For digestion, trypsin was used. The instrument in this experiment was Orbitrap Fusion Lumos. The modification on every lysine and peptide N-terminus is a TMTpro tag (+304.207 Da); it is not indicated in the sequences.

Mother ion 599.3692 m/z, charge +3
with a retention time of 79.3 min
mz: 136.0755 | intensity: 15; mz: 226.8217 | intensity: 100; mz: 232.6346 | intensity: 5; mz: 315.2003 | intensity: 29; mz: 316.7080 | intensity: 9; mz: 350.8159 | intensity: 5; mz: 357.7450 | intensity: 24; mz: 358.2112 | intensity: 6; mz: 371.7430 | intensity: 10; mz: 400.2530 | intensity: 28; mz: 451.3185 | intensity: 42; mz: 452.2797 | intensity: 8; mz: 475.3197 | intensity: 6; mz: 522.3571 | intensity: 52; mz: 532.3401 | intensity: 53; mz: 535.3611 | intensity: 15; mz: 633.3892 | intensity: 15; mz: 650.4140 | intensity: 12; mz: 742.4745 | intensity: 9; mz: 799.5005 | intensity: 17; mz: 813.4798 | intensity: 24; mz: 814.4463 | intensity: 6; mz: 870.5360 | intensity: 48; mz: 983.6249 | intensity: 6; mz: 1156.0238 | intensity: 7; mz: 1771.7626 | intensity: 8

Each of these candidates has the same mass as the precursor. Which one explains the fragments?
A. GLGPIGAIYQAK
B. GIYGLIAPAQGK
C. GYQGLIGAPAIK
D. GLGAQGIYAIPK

The answer is GLGPIGAIYQAK, option A.

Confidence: firm
Fragment assignments:
mz,ion
451.3185,y1
522.3571,y2
650.4140,y3
813.4798,y4
475.3197,b2
532.3401,b3
742.4745,b5
799.5005,b6
870.5360,b7
983.6249,b8
633.3892,y3-NH3
136.0755,imm Y